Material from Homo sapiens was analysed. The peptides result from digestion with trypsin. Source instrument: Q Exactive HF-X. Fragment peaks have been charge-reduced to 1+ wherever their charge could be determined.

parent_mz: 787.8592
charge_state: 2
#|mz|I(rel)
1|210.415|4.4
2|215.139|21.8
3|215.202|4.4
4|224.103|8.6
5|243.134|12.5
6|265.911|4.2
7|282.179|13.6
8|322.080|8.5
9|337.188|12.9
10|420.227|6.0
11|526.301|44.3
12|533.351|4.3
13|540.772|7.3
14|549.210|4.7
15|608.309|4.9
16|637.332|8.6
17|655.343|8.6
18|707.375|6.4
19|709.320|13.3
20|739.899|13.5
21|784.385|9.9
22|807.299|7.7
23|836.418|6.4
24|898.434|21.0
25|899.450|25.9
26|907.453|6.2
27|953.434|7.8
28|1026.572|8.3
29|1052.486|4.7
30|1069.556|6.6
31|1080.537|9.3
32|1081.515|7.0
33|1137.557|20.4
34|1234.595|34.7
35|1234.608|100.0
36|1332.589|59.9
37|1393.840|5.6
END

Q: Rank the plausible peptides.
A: IEPGS(+79.97)LNEEPFMK(+4.03)
Match confidence: very strong, 99%

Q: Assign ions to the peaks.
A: 1234.61: y11-H3PO4; 1332.59: y11; 526.30: y4; 215.14: a2; 898.43: y7; 1137.56: y10-H3PO4; 282.18: y2; 243.13: b2; 784.39: y6; 1080.54: y9-H3PO4; 655.34: y5; 637.33: y5-H2O; 322.08: internal PGS(+79.97); 540.77: y9-H3PO4++; 549.21: internal PGS(+79.97)LN

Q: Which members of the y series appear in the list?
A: y2, y4, y5, y6, y7 and y11.

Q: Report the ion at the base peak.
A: m/z 1234.608 = y11-H3PO4; the last 11 residues (PGSLNEEPFMK), charge 1+ after loss of phosphoric acid.

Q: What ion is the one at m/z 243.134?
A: Ion b2 is the peak at m/z 243.134: the first 2 residues (IE), charge 1+.